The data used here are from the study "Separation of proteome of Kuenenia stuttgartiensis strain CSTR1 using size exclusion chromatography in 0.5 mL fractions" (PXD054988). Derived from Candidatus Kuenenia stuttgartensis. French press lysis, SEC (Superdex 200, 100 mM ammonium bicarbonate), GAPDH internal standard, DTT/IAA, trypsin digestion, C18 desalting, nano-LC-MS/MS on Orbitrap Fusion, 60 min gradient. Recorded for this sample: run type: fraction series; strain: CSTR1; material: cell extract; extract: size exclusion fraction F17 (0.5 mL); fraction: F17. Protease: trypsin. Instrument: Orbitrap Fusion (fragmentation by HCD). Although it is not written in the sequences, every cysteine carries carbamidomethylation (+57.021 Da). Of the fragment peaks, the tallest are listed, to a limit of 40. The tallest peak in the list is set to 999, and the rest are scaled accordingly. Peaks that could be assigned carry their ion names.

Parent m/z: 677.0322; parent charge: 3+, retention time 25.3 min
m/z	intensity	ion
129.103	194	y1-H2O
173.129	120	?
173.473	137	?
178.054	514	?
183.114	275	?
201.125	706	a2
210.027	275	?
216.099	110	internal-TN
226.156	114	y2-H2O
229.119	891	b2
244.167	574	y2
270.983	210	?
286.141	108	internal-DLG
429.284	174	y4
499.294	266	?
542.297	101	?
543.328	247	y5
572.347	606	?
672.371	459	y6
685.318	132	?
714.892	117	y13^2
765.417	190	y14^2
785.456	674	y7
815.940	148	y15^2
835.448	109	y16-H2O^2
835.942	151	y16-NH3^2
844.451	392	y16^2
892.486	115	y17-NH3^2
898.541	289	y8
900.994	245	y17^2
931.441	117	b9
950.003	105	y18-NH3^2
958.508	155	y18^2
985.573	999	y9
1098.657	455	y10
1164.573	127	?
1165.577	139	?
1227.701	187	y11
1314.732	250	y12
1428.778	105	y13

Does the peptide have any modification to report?
No, there is none to report.

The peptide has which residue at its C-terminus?
The residue is lysine (K).

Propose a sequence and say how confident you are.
{"IDLGTTNSEISILENGKPK": 0.99}

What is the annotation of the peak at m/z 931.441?
What appears at m/z 931.441 is b9, namely the first 9 residues (IDLGTTNSE), charge 1+.

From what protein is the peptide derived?
Chaperone protein DnaK (dnaK, Q1Q021, Kuenenia stuttgartiensis), residues 7 to 25 (not unique: other genes encoding it, 1).

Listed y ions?
y2, y4, y5, y6, y7, y8, y9, y10, y11, y12, y13, y14, y15, y16, y17 and y18.

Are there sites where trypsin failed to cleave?
The peptide contains none.